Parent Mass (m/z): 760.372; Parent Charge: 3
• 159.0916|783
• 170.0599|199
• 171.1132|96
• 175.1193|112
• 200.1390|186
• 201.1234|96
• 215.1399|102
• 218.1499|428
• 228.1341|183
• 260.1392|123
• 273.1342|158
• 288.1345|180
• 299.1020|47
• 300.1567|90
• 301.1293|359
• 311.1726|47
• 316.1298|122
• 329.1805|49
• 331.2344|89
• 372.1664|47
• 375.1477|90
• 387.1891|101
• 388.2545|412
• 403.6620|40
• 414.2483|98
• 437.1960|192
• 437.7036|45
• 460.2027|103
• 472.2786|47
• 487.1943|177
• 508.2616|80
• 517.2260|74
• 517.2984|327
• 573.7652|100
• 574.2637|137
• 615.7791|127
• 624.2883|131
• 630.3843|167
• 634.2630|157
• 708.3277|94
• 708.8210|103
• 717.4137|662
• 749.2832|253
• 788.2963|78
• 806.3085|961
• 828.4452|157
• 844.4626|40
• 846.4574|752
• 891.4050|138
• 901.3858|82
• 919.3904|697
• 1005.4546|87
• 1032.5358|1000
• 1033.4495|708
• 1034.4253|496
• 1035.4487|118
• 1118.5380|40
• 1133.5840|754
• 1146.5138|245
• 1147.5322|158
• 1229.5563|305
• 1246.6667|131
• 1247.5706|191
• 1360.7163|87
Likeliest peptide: HYADFDGLNLTWESLEGIAK
Confidence in the match: 99%
Mods: none | Elemental formula: C104H151N25O33 | Calculated monoisotopic mass: 2278.0906 Da | Intensity explained: 83% | Bond coverage: 17 of 19 | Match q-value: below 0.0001 | Species: Paracoccus denitrificans | Measured neutral mass: 2278.094 Da | Order taken from the database: H1-Y2, A19-K20
What each peak is:
W immonium	159.0916
int(GL)	171.1132
y(2)-H2O+	200.1390
y(2)-NH3+	201.1234
int(LT)	215.1399
y(2)+	218.1499
int(LN)	228.1341
int(TW-CO)	260.1392
a(2)+	273.1342
int(TW)	288.1345
int(LEG)	300.1567
b(2)+	301.1293
int(NLT-H2O)	311.1726
int(WE)	316.1298
int(NLT)	329.1805
y(3)+	331.2344
b(3)+	372.1664
b(6)++	375.1477
int(SLEG)	387.1891
y(4)+	388.2545
b(7)++	403.6620
b(8)++	460.2027
b(4)+	487.1943
y(9)-NH3++	508.2616
b(9)++	517.2260
y(5)+	517.2984
b(10)++	573.7652
b(10)++ isotope	574.2637
b(11)-NH3++	615.7791
b(11)++	624.2883
y(6)+	630.3843
b(5)+	634.2630
b(12)-H2O++	708.3277
b(12)-NH3++	708.8210
y(7)+	717.4137
b(6)+	749.2832
b(7)-H2O+	788.2963
b(7)+	806.3085
y(8)-H2O+	828.4452
y(8)+	846.4574
a(8)+	891.4050
b(8)-H2O+	901.3858
b(8)+	919.3904
y(9)+	1032.5358
y(10)+	1133.5840
b(10)+	1146.5138
b(11)-H2O+	1229.5563
y(11)+	1246.6667
b(11)+	1247.5706
y(12)+	1360.7163

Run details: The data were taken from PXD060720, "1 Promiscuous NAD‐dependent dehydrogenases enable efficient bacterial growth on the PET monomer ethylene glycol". The analysed material came from Paracoccus denitrificans SD1. Enzyme: trypsin. The instrument in this experiment was Orbitrap Exploris 480; ions were fragmented by HCD.